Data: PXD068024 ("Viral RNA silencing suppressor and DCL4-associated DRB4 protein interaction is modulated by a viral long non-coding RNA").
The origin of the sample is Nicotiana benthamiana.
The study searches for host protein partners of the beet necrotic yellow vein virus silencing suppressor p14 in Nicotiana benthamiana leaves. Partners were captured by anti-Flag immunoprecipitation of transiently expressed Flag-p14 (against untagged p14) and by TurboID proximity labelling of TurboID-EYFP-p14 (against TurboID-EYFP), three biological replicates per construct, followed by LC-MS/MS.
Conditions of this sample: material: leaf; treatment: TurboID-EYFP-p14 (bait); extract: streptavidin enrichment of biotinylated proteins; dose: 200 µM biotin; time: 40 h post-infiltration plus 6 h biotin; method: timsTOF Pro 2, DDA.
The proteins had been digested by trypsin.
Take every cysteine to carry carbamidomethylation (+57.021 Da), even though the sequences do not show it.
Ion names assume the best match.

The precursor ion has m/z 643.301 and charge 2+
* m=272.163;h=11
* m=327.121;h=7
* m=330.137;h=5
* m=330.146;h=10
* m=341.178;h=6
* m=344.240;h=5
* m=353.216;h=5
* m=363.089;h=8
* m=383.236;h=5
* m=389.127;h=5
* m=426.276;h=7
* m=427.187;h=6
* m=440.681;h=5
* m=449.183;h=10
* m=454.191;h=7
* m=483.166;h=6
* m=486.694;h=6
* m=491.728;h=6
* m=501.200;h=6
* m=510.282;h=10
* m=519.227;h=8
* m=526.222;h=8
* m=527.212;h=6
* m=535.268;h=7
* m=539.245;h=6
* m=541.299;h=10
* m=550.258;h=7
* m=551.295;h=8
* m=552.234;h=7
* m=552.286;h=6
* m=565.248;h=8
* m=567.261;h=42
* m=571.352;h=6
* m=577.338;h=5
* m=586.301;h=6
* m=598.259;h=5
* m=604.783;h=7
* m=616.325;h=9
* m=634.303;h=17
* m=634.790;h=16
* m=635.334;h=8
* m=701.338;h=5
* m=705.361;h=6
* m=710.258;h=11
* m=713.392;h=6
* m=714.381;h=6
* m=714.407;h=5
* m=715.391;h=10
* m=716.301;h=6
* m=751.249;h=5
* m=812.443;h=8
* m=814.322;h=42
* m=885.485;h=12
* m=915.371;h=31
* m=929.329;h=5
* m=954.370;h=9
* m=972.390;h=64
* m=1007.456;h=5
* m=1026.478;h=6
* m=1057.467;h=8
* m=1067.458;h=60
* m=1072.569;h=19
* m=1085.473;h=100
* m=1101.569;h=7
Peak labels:
567.26	y_4+
814.32	y_6+ +SC
915.37	y_7+ +T
972.39	y_8+ +G
486.69	y_8++
1085.47	y_9+ +L
710.26	y_5-NH3+
449.18	y_7-H2O++
954.37	y_8-H2O+
1067.46	y_9-H2O+
353.22	b_4-H2O+
541.30	b_6-H2O+
634.79	precursor-NH3++
Leading candidate: SILGTSCPCYK
Confidence: 99%
Other possibilities: none found
Modified residues: only the fixed ones; Theoretical neutral mass: 1284.5842 Da; Matched intensity: 52%; Bond coverage: 5 of 10; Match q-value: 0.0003; Neutral mass: 1284.587 Da